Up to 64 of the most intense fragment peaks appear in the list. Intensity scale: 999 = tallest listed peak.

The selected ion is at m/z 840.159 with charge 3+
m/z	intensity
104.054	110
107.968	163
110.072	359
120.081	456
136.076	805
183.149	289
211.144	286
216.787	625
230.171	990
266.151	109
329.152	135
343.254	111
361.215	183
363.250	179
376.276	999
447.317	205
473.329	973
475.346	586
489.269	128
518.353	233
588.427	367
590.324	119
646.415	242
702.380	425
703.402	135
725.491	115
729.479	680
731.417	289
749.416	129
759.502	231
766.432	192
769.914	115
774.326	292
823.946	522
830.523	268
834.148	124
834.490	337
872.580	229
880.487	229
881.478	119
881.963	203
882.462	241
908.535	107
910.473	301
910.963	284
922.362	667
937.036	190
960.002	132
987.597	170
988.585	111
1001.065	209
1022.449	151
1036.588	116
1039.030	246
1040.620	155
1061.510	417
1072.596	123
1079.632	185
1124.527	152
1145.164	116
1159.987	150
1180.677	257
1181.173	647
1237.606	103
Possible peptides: {"(+229.16)-MQTINEDLK(+229.16)DILQAAK(+229.16)": 0.99}
Modified residues: a TMT 6/10/11-plex tag on the N-terminus, a TMT 6/10/11-plex tag on K9 and a TMT 6/10/11-plex tag on K16
Elemental formula: C102[13C]12H195N24[15N]3O33S
Calculated mass: 2517.4445 Da
Bond coverage: 12 of 15
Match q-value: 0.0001
Stretches of unproven order: N5-D7, L8-K9
Ion assignments: 376.276 y1 | 230.171 whole tag | 729.479 y9(2+) | 823.946 b10(2+) | 1061.510 b7 | 834.490 parent-NH3(3+) | 646.415 y4 | 518.353 y3 | 759.502 y5 | 872.580 y6 | 880.487 b11(2+) | 1001.065 b13(2+) | 447.317 y2 | 766.432 b9(2+) | 937.036 b12(2+) | 1079.632 y15(2+) | 361.215 b1 | 987.597 y7 | 703.402 b4 | 489.269 b2 | 834.148 parent-H2O(3+) | 590.324 b3 | 1036.588 b14(2+) | 104.054 M immonium | 908.535 y12(2+)

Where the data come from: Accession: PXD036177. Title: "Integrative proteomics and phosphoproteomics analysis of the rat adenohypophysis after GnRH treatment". Source organism: Rattus norvegicus. Sample details: material: adenohypophysis; multiplexed conditions: negative control and GnRH (gonadorelin) treated. Proteolysis was carried out with trypsin. Mass spectrometer: Q Exactive HF. Fragmentation method: HCD.